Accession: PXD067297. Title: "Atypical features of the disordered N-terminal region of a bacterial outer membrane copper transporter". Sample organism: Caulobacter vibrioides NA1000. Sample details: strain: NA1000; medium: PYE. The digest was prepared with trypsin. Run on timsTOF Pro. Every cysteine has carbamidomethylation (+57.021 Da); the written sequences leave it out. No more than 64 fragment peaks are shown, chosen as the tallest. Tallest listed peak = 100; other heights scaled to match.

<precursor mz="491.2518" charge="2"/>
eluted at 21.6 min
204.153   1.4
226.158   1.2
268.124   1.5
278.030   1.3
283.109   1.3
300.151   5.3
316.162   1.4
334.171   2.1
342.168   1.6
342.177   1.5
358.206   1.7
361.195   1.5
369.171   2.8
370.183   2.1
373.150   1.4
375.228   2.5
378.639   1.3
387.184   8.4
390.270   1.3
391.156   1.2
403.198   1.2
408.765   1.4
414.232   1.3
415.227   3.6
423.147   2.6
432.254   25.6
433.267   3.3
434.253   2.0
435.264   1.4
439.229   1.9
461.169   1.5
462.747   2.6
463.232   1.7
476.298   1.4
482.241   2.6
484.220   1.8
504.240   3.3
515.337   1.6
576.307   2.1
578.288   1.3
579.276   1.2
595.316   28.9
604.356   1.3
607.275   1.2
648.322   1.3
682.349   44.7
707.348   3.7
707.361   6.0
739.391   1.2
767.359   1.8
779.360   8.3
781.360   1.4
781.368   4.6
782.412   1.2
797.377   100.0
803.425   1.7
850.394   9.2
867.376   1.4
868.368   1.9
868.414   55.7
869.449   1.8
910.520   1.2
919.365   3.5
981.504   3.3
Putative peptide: LADSYGISR (99%)
Modified residues: none
Monoisotopic mass: 980.4927 Da
Precursor error: -3.7 ppm
Bonds covered: 6 of 8
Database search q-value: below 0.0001
Protein match: RNA polymerase sigma factor RpoD (rpoD, P52324)
Residues: 330-338
Fragment ions:
204.153   1.4 (unknown)
226.158   1.2 (unknown)
268.124   1.5 (unknown)
278.030   1.3 (unknown)
283.109   1.3 (unknown)
300.151   5.3 (b3)
316.162   1.4 (unknown)
334.171   2.1 (unknown)
342.168   1.6 (unknown)
342.177   1.5 (unknown)
358.206   1.7 (y3-17)
361.195   1.5 (unknown)
369.171   2.8 (b4-18)
370.183   2.1 (unknown)
373.150   1.4 (unknown)
375.228   2.5 (y3)
378.639   1.3 (unknown)
387.184   8.4 (b4)
390.270   1.3 (unknown)
391.156   1.2 (unknown)
403.198   1.2 (unknown)
408.765   1.4 (unknown)
414.232   1.3 (unknown)
415.227   3.6 (y4-17)
423.147   2.6 (int. DSYG)
432.254   25.6 (y4)
433.267   3.3 (unknown)
434.253   2.0 (unknown)
435.264   1.4 (unknown)
439.229   1.9 (unknown)
461.169   1.5 (unknown)
462.747   2.6 (unknown)
463.232   1.7 (unknown)
476.298   1.4 (unknown)
482.241   2.6 (precursor-18^2)
484.220   1.8 (unknown)
504.240   3.3 (unknown)
515.337   1.6 (unknown)
576.307   2.1 (unknown)
578.288   1.3 (y5-17)
579.276   1.2 (a6)
595.316   28.9 (y5)
604.356   1.3 (unknown)
607.275   1.2 (b6)
648.322   1.3 (unknown)
682.349   44.7 (y6)
707.348   3.7 (unknown)
707.361   6.0 (unknown)
739.391   1.2 (unknown)
767.359   1.8 (unknown)
779.360   8.3 (y7-18)
781.360   1.4 (unknown)
781.368   4.6 (unknown)
782.412   1.2 (unknown)
797.377   100.0 (y7)
803.425   1.7 (unknown)
850.394   9.2 (y8-18)
867.376   1.4 (unknown)
868.368   1.9 (unknown)
868.414   55.7 (y8)
869.449   1.8 (unknown)
910.520   1.2 (unknown)
919.365   3.5 (unknown)
981.504   3.3 (unknown)